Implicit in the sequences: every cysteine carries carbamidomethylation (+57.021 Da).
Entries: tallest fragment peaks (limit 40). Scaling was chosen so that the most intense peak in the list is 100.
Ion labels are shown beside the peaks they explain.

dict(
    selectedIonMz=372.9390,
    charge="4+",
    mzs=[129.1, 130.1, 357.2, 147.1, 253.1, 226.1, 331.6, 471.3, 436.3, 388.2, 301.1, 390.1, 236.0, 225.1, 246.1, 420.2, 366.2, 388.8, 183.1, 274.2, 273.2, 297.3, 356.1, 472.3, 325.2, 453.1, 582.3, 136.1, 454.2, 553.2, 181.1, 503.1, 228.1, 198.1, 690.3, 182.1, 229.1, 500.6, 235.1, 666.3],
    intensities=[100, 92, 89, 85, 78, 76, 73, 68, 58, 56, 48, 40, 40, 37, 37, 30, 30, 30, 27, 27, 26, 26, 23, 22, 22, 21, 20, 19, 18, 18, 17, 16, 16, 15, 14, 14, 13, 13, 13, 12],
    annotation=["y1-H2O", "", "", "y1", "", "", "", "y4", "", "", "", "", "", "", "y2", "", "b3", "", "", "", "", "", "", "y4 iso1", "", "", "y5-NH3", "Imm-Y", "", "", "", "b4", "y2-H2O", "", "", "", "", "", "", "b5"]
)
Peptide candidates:
* LDHHYHSQPQVK (very high)
Modified residues: none | Elemental formula: C66H97N21O19 | Precursor error: -0.0 ppm | Order taken from the database: L1-H3, H6-Q8, P9-Q10

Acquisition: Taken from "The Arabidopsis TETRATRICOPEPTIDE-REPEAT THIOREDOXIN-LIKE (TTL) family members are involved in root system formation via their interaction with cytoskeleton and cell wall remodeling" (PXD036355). Species: Arabidopsis thaliana. The sample: material: seedlings (2-week-old); extract: anti-GFP immunoprecipitate. The proteins underwent trypsin digestion. The spectra were recorded on Orbitrap Fusion. MS2 resolution: low (0.5 m/z tolerance).